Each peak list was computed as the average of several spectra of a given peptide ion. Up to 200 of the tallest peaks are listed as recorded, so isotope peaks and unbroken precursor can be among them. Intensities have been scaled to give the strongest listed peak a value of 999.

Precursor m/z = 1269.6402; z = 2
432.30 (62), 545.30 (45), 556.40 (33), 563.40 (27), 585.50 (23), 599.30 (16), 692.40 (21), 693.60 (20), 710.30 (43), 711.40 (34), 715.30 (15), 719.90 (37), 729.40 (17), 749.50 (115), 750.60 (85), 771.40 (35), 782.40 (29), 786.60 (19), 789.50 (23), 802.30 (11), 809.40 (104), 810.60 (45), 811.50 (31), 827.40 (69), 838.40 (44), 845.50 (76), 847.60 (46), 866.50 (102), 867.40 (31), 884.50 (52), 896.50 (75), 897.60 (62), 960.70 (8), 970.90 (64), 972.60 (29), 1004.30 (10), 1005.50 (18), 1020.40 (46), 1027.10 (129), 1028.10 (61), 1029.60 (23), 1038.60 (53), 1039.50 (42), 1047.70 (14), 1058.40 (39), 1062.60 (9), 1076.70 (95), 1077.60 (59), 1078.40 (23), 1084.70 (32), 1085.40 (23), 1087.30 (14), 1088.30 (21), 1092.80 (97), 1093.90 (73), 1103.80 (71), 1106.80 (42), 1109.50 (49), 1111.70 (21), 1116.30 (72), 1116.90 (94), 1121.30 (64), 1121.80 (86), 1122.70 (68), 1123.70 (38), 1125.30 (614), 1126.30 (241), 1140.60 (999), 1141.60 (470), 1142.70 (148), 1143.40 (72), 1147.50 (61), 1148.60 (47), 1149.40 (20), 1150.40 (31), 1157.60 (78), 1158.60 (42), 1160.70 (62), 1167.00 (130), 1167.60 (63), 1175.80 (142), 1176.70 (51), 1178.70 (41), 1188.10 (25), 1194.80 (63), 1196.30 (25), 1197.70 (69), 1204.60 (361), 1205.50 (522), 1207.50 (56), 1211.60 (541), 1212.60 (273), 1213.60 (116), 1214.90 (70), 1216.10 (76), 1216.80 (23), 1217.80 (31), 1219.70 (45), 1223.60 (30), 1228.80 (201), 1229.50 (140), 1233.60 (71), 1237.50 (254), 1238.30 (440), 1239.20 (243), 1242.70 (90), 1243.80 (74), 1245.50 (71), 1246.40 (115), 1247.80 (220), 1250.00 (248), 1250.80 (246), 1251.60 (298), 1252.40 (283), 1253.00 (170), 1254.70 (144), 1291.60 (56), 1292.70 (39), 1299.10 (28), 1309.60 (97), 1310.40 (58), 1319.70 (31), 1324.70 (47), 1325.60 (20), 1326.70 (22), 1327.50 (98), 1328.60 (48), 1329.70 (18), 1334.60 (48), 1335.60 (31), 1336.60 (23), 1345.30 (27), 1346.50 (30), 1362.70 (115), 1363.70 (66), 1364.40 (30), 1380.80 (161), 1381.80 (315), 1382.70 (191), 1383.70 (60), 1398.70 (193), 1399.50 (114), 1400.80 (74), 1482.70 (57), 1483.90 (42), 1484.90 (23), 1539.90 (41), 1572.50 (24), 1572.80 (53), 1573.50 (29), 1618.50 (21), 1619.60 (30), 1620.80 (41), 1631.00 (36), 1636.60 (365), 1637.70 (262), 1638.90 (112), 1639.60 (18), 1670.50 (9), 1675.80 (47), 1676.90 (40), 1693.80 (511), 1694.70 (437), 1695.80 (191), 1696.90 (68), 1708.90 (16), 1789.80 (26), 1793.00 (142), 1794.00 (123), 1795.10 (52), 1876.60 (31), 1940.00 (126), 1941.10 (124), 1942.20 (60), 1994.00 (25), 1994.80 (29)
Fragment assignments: y3 +QER 432.30, y4 +I 545.30, y5 +F 692.40, y6 +G 749.50, y7 +M(+15.99) 896.50, y9 +PF 1140.60, y10 +A 1211.60, y11 +I 1324.70, y12 +G 1381.80, y13 +T 1482.70, y16 +GPG 1693.80, y17 +V 1793.00, y18 +M(+15.99) 1940.00, y19++ +I 1027.10, y20++ +V 1076.70, y21++ +P 1125.30, y22++ +T 1175.80, b6 599.30, b8 +M(+15.99)V 845.50, b12 1157.60, b15 +GIA 1398.70, b18 +PFM(+15.99) 1789.80, b20 +GF 1994.00, y16-H2O 1675.80, b8-H2O 827.40, b9-H2O 884.50, b11-H2O 1038.60, b14-H2O 1309.60, b15-H2O 1380.80, b11-H2O iso1 1039.50, y9 iso1 1141.60, b12 iso1 1158.60, y10 iso1 1212.60, b14-H2O iso1 1310.40, y11 iso1 1325.60, y12 iso1 1382.70, b15 iso1 1399.50, y16 iso1 1694.70, y17 iso1 1794.00, y18 iso1 1941.10, b20 iso1 1994.80
Peptide: STTPVIM(+15.99)VGPGTGIAPFM(+15.99)GFIQER
Confidence in the match: 0.99
Competing matches: none
PTMs: oxidation on M7 and oxidation on M18
Calculated monoisotopic mass: 2537.2658 Da
Explained intensity: 40%
Source protein: NADPH--cytochrome P450 reductase (Por, P00388)
Residues: 524-547
Species: Rattus norvegicus
Residues the ladder does not order: S1-T2, G9-G11, P16-F17, Q22-R24

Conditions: Source species: Rattus norvegicus. The fragments were produced by CID. Low-resolution MS/MS; allow 0.5 m/z on fragment masses.